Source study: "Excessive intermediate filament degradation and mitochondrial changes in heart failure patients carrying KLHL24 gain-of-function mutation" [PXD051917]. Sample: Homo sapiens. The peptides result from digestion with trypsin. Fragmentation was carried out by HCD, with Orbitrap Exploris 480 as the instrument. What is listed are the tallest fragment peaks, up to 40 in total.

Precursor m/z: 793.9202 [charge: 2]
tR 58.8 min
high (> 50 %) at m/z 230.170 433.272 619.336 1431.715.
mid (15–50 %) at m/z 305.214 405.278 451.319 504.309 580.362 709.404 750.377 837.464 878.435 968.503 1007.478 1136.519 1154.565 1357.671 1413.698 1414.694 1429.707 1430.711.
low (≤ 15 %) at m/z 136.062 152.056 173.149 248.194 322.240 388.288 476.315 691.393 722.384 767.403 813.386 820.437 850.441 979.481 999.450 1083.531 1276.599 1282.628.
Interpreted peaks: 451.32 (y1 +K(+304.21)); 580.36 (y2 +E); 709.40 (y3 +E); 837.46 (y4 +Q); 968.50 (y5 +M); 1083.53 (y6 +D); 1154.57 (y7 +A); 433.27 (b1 +(+304.21)-Q); 504.31 (b2 +A); 619.34 (b3 +D); 750.38 (b4 +M); 878.44 (b5 +Q); 1007.48 (b6 +E); 1136.52 (b7 +E); 691.39 (y3-H2O); 820.44 (y4-NH3); 405.28 (a1); 476.32 (a2); 722.38 (a4); 850.44 (a5); 979.48 (a6); 305.21 (cleaved tag)
Hits:
#1 (+304.21)-QADMQEEK(+304.21) (prob. 0.99)
Chemical formula: C54[13C]14H113N13[15N]4O23S
Monoisotopic mass: 1585.8267 Da
Precursor error: -0.5 ppm
Bond coverage: 7 of 7
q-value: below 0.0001
Species: Homo sapiens
Order not fixed by the main ion series: none